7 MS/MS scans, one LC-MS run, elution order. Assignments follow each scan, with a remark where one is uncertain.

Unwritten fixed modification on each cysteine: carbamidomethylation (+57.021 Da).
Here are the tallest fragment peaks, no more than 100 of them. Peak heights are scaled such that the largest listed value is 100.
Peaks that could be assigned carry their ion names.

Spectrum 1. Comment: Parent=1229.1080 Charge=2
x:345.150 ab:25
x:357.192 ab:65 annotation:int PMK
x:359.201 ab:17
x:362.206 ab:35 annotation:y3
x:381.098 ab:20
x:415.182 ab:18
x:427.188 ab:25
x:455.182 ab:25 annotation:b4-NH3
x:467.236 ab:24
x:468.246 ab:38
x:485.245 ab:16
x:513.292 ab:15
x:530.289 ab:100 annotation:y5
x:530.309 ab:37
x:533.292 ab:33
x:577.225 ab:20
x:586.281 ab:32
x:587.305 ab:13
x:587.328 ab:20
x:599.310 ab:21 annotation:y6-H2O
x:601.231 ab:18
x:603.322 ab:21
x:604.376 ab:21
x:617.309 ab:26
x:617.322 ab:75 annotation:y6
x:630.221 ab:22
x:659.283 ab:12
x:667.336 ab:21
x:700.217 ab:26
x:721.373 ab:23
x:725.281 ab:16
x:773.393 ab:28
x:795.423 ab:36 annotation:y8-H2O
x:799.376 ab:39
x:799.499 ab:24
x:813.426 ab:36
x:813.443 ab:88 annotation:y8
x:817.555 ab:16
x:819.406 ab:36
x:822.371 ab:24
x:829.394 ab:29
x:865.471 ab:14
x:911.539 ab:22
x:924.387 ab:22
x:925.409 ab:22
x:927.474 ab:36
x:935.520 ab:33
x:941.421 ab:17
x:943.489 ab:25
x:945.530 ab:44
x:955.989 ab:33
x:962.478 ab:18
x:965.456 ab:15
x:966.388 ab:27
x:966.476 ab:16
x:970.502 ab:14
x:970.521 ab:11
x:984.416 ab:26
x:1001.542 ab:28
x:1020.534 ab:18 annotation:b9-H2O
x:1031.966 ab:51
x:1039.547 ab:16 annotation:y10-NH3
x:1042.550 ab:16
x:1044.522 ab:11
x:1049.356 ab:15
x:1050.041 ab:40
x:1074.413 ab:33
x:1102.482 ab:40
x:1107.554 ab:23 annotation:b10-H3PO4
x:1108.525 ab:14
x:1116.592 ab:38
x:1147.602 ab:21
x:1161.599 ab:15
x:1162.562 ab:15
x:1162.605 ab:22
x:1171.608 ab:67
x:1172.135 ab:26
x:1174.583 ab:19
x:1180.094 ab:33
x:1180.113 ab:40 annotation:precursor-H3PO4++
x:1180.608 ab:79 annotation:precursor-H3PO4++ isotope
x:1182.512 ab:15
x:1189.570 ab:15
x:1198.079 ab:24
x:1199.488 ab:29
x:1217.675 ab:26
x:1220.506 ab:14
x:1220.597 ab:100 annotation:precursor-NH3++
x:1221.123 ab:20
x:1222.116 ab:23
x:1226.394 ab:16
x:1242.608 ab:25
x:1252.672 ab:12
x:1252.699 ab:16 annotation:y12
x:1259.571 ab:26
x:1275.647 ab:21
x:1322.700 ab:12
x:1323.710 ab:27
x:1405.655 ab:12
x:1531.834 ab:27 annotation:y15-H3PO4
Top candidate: QSQQPMKPIS(+79.97)PVKDPVSPASQK 0.85

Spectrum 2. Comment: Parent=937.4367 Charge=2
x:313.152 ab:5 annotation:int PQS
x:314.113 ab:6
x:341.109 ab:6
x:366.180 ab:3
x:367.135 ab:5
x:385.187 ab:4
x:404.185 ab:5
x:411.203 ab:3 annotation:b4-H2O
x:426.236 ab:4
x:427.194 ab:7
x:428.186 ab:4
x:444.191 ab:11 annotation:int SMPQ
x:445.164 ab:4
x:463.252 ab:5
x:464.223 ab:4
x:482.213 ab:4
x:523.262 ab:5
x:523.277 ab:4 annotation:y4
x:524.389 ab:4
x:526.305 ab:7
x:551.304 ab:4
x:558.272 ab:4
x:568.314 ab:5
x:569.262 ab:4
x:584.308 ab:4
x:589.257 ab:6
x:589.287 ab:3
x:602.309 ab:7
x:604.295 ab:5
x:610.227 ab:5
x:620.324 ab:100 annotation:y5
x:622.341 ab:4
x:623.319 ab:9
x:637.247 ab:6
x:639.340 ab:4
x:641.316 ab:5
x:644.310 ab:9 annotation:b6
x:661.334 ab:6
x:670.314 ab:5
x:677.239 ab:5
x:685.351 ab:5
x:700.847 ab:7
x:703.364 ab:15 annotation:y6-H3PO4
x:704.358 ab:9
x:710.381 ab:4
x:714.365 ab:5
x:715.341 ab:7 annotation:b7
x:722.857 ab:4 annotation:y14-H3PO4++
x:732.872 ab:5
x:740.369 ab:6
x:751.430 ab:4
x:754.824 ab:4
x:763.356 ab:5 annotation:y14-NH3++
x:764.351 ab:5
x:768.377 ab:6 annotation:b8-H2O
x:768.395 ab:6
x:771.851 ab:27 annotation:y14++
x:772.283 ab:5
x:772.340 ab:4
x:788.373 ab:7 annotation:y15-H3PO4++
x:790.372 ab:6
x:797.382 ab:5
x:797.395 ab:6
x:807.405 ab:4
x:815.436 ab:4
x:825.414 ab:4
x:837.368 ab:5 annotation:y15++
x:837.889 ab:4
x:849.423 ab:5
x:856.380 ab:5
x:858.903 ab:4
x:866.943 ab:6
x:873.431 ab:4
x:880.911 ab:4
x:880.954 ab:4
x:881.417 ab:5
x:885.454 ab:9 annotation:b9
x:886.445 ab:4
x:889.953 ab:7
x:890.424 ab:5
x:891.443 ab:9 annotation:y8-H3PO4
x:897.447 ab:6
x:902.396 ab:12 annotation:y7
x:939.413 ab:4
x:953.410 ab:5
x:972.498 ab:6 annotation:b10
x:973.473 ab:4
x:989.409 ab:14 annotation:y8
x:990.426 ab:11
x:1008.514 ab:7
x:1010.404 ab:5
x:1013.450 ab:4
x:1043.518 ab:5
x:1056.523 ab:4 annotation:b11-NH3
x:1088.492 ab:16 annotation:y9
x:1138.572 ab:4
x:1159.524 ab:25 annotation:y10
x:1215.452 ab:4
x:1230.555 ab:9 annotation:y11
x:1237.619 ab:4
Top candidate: LSMPQSAAVSTT(+79.97)PPHNR 0.98

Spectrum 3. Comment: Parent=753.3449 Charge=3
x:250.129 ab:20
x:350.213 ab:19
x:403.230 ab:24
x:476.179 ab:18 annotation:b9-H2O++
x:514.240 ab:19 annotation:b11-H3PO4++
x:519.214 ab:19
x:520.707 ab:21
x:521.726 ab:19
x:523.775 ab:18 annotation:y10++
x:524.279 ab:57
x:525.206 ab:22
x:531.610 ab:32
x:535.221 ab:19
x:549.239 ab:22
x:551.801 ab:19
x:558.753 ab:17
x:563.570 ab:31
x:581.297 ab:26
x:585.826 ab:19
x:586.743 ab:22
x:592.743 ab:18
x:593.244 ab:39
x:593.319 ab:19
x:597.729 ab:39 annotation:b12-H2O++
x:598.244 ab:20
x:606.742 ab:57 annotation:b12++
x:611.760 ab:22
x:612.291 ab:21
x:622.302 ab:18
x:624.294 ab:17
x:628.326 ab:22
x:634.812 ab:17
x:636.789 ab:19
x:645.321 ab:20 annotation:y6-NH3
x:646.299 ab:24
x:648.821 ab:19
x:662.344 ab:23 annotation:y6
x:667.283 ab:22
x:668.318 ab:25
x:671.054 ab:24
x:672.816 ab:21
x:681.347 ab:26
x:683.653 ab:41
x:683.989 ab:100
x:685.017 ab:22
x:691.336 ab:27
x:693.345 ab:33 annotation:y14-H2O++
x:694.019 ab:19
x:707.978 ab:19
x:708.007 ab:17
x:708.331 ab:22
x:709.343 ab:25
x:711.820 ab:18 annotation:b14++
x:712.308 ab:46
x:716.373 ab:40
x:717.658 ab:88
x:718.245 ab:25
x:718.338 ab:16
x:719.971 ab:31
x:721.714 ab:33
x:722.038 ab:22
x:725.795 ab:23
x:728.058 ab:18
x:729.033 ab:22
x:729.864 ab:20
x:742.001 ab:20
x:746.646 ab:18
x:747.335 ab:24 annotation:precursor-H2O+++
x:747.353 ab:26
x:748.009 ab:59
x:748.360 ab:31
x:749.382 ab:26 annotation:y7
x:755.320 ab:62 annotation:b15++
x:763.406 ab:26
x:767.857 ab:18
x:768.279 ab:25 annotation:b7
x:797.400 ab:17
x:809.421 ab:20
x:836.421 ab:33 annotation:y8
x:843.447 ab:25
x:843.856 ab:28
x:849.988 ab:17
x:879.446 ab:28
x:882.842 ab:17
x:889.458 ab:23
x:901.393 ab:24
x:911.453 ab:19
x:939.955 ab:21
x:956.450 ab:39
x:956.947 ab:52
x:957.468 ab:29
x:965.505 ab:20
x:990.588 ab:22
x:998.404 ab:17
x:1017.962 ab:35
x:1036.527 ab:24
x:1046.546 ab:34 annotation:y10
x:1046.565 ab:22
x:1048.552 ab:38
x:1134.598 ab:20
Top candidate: S(+79.97)HSPAHASNVGSPLSSPLSSMK 0.75; or SHS(+79.97)PAHASNVGSPLSSPLSSMK 0.15

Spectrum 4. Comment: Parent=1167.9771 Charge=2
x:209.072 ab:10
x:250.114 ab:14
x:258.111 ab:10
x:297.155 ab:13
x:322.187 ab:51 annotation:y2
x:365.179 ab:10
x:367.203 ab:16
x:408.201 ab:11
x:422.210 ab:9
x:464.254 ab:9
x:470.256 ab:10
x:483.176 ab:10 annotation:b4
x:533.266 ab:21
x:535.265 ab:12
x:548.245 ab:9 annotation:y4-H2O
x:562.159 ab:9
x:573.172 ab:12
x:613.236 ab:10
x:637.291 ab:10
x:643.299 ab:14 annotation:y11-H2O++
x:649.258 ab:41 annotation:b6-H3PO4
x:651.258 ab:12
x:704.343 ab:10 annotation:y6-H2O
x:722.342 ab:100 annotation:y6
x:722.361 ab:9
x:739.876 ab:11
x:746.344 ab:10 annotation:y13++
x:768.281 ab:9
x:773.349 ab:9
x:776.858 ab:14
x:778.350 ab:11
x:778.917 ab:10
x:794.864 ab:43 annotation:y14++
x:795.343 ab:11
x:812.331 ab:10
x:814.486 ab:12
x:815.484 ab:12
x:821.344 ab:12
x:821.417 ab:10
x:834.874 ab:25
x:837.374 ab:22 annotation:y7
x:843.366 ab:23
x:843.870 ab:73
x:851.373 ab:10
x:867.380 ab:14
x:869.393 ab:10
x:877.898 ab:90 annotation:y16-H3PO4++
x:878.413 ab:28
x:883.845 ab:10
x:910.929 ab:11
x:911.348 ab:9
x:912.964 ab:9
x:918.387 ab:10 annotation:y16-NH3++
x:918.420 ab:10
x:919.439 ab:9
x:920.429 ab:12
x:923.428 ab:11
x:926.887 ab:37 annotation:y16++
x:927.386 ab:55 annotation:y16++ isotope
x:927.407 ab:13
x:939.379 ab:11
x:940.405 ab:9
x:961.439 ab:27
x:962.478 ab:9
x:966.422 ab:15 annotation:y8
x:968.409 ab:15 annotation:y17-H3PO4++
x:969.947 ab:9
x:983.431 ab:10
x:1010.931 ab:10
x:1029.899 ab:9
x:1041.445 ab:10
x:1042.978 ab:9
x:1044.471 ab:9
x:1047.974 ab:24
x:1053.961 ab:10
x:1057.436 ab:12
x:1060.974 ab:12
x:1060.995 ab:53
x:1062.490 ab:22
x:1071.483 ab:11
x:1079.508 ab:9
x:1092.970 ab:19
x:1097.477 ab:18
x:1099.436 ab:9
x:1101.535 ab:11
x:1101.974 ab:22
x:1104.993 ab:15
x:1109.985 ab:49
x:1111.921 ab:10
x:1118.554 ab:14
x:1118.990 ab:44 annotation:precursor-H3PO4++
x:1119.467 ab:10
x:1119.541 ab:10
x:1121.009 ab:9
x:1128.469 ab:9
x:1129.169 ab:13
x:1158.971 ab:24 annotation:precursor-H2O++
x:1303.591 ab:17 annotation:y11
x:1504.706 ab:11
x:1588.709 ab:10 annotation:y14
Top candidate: LSTT(+79.97)PS(+79.97)PTSSLHEDGVEDFR 0.85

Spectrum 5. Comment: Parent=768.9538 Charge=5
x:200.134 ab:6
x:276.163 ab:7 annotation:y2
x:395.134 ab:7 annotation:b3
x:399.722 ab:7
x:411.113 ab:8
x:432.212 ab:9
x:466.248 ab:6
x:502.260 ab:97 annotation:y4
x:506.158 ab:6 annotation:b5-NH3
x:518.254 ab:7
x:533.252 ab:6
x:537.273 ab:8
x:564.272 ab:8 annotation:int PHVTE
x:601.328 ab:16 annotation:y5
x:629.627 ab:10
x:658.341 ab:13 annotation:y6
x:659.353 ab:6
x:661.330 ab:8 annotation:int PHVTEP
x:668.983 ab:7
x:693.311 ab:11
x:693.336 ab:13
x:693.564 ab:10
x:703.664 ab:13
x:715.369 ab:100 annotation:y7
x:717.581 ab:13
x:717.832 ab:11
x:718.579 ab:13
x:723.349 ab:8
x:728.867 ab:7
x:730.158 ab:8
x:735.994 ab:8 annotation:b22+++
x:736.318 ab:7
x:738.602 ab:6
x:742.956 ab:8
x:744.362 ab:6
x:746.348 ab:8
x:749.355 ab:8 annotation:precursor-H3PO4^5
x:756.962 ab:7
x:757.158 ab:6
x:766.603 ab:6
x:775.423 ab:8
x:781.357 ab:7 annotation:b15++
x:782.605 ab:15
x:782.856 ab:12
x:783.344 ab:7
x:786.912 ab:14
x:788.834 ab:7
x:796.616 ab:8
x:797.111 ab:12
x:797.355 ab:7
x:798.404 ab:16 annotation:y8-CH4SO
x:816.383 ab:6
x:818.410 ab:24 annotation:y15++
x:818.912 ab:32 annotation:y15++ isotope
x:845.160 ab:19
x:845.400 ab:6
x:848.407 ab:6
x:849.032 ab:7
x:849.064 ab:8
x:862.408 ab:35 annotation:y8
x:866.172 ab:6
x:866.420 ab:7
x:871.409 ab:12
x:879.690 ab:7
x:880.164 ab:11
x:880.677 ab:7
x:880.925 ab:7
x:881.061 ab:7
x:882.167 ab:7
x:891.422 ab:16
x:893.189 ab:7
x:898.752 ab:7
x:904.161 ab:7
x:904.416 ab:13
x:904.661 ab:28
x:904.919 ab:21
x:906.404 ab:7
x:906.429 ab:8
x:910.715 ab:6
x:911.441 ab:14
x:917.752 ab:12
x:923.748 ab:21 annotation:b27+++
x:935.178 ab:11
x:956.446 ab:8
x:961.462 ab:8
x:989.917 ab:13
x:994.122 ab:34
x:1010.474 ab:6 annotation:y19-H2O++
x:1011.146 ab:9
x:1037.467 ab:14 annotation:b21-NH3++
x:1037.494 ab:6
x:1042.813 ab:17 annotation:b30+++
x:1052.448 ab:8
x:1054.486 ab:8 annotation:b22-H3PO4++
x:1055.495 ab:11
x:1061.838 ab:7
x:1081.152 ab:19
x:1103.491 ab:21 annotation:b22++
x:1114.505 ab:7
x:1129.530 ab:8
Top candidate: NIS(+79.97)AGSLGSLLGHHHGQGAESDPHVTEPLM(+15.99)GGVPETR 0.40; or NISAGS(+79.97)LGSLLGHHHGQGAESDPHVTEPLM(+15.99)GGVPETR 0.20; or NISAGSLGSLLGHHHGQGAES(+79.97)DPHVTEPLM(+15.99)GGVPETR 0.15; or NISAGSLGS(+79.97)LLGHHHGQGAESDPHVTEPLM(+15.99)GGVPETR 0.15

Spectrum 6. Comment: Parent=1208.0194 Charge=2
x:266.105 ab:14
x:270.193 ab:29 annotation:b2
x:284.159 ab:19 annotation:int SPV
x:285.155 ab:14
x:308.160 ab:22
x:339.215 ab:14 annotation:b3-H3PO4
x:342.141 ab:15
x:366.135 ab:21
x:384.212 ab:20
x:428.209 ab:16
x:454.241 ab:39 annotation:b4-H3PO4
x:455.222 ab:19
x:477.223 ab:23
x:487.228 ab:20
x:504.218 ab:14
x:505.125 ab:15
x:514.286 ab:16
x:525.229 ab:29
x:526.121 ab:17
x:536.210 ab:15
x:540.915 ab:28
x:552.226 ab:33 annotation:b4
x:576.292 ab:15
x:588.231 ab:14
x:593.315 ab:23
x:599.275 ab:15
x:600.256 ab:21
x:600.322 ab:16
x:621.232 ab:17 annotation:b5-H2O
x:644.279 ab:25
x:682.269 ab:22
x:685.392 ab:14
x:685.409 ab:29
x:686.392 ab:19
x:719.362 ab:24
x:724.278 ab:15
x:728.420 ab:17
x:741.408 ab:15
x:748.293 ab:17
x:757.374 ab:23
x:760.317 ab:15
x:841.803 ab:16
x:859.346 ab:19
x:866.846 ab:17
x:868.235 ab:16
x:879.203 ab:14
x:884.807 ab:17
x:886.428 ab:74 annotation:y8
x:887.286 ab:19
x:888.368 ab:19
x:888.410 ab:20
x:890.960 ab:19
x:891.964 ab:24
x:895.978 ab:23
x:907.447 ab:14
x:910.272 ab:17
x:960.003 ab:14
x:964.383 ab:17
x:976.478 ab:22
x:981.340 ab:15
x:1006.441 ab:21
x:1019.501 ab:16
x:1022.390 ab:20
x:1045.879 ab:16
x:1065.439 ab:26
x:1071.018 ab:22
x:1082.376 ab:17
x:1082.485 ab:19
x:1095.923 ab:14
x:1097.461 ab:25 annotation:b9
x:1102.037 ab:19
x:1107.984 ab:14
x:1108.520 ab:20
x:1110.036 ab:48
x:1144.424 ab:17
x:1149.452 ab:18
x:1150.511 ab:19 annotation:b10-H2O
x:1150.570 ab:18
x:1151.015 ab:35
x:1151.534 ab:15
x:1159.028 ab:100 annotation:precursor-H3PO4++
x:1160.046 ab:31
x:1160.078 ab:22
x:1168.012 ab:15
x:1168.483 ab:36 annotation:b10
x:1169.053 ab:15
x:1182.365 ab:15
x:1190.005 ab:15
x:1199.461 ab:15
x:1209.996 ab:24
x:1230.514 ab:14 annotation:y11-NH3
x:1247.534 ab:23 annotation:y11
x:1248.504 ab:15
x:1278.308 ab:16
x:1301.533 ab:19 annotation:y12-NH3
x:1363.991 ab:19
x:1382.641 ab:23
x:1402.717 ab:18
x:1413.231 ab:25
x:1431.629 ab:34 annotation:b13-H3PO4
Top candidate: RLS(+79.97)DSPVFDAPPS(+79.97)PPDSLSDR 0.80

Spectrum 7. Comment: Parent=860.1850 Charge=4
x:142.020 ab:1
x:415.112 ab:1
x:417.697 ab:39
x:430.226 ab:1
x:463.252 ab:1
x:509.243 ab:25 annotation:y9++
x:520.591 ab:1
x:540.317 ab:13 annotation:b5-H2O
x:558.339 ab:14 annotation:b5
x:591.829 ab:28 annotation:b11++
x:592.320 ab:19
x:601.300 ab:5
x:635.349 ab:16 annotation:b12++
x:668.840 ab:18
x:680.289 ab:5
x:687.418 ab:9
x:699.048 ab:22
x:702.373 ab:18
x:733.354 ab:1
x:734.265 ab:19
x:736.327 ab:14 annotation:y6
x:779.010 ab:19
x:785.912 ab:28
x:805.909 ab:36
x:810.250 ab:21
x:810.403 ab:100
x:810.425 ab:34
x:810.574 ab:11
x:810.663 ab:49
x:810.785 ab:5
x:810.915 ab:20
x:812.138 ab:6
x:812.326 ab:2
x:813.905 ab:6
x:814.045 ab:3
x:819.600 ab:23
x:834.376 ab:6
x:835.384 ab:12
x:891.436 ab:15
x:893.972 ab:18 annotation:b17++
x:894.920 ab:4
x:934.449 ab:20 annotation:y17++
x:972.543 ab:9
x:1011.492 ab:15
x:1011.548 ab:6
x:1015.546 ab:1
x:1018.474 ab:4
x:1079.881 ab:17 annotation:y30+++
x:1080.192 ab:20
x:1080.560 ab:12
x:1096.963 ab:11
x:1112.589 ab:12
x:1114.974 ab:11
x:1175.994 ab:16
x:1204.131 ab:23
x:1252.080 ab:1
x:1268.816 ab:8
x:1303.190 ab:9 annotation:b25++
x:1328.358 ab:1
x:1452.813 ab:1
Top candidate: TVPLFPHPPVPSLSTSESKPPPQPSPPTS(+79.97)PVR 0.80; or TVPLFPHPPVPSLSTSESKPPPQPSPPT(+79.97)SPVR 0.05

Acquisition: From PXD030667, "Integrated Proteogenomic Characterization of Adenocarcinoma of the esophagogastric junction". The origin of the sample is Homo sapiens. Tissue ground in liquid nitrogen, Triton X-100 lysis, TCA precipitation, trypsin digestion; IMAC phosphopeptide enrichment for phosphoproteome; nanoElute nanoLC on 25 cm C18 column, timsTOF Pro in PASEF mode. The peptides result from digestion with trypsin.